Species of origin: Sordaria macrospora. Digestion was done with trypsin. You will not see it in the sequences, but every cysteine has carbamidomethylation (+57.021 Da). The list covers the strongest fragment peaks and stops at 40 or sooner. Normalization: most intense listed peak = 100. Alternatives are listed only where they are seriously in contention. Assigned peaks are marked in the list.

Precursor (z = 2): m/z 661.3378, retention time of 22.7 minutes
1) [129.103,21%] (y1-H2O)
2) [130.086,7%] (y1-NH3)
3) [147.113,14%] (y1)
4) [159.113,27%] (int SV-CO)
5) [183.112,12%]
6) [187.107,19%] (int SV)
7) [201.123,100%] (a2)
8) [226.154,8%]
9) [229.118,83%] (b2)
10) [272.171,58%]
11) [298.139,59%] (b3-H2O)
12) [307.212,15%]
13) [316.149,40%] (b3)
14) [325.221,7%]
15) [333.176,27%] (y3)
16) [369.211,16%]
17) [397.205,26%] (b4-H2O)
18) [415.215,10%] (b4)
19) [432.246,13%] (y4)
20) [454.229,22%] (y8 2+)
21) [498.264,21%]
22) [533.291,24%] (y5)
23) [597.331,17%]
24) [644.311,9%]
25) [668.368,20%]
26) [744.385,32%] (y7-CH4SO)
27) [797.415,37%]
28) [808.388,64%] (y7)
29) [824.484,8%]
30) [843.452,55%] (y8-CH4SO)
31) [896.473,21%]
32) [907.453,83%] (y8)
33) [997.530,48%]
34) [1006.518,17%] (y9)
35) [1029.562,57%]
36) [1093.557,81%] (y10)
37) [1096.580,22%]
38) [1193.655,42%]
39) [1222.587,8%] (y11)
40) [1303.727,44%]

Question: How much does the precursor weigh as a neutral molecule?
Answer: Mass (neutral) 1320.661 Da, computed as (m/z − 1.00728) × 2.

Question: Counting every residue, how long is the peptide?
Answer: 12 amino acid residues.

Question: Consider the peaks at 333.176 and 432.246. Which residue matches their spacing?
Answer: The distance between the peaks is 99.070, which fits the residue mass of valine (V), 99.068.

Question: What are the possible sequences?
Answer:
1. VESVVM[Oxidation]QTVGEK (99%)

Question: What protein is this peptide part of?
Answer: O-methyltransferase (SMACR_05047, A0A8S8ZZ85), residues 221 to 232.

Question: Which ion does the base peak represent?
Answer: m/z 201.123: a2, the first 2 residues (VE), charge 1+, minus CO.